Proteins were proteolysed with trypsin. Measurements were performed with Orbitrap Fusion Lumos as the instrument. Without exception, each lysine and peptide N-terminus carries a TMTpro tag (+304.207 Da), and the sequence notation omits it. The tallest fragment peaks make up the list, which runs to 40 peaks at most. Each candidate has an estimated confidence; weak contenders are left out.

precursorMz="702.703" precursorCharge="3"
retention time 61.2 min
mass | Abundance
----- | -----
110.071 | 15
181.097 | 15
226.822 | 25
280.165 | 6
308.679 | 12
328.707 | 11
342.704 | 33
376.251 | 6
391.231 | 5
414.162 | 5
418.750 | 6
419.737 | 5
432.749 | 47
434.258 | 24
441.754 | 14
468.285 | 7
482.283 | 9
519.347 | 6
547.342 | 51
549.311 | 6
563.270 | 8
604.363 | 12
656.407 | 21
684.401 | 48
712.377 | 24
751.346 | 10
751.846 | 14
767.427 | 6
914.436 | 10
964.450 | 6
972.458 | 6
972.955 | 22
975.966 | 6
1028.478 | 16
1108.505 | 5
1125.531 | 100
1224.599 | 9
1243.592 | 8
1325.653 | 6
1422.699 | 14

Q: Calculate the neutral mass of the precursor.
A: The expression (m/z − 1.00728) × 3 evaluates to 2105.087 Da.

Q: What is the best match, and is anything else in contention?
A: ELHPTVPNSDYVQFR
Confidence: 99%

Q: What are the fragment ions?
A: 549.31 (y4); 712.38 (y5); 914.44 (y7); 1028.48 (y8); 1125.53 (y9); 563.27 (y9 2+); 1224.60 (y10); 1325.65 (y11); 1422.70 (y12); 434.26 (b1); 547.34 (b2); 684.40 (b3); 342.70 (b3 2+); 391.23 (b4 2+); 441.75 (b5 2+); 1108.51 (y9-NH3); 432.75 (b5-H2O 2+); 482.28 (b6-H2O 2+); 519.35 (a2); 656.41 (a3); 414.16 (internal-PNSD); 110.07 (imm(H))

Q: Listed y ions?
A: y4, y5, y7, y8, y9, y10, y11 and y12.

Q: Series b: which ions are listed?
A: b1, b2, b3, b4 and b5.

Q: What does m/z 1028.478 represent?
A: The peak at m/z 1028.478 belongs to y8, i.e. the last 8 residues (NSDYVQFR), charge 1+.

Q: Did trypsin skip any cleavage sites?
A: No missed cleavages.